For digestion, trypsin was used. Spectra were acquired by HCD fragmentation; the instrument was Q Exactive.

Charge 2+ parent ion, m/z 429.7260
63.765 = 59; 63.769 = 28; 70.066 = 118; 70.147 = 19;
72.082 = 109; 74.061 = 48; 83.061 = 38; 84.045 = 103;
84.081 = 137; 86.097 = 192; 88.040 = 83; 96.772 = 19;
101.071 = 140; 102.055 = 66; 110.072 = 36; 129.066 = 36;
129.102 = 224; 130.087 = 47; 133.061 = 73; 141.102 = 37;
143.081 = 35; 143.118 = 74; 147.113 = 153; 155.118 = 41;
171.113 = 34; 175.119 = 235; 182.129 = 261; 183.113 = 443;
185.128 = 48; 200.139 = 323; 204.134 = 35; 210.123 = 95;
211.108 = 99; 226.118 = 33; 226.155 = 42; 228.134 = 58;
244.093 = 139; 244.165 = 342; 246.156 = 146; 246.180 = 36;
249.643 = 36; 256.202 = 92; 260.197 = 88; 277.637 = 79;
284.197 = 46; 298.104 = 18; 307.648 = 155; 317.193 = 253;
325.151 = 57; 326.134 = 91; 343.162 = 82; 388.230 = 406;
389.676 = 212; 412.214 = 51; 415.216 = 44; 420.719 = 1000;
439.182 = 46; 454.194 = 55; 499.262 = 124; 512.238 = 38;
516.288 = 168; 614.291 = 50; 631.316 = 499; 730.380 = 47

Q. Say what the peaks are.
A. 72.082: immonium V; 84.045: immonium Q-NH3; 88.040: immonium D; 101.071: a1+; 143.081: internal AA; 175.119: y1+; 200.139: a2+; 210.123: b2-H2O+; 211.108: b2-NH3+; 228.134: b2+; 244.093: internal DQ; 246.156: y2+; 307.648: y6-NH3++; 317.193: y3+; 325.151: b3-H2O+; 326.134: b3-NH3+; 343.162: b3+; 388.230: y4+; 420.719: parent-H2O++; 454.194: b4-NH3+; 499.262: y5-NH3+; 516.288: y5+; 614.291: y6-NH3+; 631.316: y6+; 730.380: y7+

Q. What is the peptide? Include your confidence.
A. QVDQAAAR, probability 99%

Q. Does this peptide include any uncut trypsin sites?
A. It has none.

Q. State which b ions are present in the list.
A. b2 and b3.